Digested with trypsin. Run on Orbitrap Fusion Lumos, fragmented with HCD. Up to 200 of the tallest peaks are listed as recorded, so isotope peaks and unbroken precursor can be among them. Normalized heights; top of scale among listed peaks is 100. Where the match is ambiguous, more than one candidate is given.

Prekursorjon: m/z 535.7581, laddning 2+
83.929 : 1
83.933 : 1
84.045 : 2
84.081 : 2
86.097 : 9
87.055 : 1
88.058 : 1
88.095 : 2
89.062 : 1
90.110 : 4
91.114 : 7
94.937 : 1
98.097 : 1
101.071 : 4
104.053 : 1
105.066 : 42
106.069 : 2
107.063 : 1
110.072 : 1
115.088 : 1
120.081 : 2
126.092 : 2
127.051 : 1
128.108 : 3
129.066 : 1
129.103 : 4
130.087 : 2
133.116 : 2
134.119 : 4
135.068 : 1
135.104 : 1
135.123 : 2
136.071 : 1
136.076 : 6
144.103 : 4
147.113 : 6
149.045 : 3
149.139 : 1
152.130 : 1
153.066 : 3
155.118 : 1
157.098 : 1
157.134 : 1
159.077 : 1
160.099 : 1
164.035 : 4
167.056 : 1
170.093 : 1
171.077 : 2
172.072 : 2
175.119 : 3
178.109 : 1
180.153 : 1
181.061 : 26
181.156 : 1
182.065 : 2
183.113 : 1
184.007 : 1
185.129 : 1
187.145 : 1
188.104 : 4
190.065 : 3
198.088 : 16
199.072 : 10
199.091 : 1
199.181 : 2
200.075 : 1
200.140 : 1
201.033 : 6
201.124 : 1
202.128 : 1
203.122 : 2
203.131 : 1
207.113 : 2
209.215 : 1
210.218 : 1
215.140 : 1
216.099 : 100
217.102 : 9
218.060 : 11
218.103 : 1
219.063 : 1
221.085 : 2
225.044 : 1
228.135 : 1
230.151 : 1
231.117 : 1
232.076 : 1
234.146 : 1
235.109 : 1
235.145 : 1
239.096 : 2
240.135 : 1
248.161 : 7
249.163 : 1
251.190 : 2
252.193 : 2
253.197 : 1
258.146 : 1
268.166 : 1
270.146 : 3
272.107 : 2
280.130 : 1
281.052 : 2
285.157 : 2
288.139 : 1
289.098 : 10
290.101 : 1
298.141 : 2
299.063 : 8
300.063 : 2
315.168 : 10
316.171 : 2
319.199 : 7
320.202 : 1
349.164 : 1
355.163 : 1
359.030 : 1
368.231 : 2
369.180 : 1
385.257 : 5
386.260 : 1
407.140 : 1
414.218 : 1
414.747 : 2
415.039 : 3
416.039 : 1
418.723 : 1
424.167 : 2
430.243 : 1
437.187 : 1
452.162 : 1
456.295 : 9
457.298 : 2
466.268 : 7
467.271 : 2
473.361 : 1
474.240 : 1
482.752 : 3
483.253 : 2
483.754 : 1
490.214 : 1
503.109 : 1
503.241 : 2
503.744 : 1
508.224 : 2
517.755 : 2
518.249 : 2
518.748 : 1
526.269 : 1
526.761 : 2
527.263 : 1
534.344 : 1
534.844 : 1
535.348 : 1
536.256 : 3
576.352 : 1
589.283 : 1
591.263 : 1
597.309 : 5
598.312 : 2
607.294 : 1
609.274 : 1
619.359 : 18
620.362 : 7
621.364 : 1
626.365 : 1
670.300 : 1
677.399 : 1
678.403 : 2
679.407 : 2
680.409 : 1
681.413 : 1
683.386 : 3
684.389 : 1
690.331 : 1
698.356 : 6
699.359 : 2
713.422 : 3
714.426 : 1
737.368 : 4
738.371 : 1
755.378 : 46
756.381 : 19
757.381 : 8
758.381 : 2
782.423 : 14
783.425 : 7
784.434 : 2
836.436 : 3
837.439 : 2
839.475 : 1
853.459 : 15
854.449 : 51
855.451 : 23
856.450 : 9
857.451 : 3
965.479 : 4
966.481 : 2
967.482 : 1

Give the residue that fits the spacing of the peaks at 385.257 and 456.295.
Gap 71.038: alanine (A), residue mass 71.037.

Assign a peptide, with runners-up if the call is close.
GC(cam)AYYAPIR
Probability correct: 99%
Could also be: n/a

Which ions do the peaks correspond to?
86.097 is L/I immonium, 136.076 is Y immonium, 175.119 is y1, 190.065 is a2, 218.060 is b2, 219.063 is b2 iso1, 289.098 is b3, 290.101 is b3 iso1, 368.231 is y3-NH3, 385.257 is y3, 386.260 is y3 iso1, 418.723 is y7-NH3²⁺, 424.167 is a4, 452.162 is b4, 456.295 is y4, 457.298 is y4 iso1, 619.359 is y5, 620.362 is y5 iso1, 621.364 is y5 iso2, 782.423 is y6, 783.425 is y6 iso1, 784.434 is y6 iso2, 836.436 is y7-NH3, 837.439 is y7-NH3 iso1, 853.459 is y7

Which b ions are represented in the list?
b2, b3 and b4.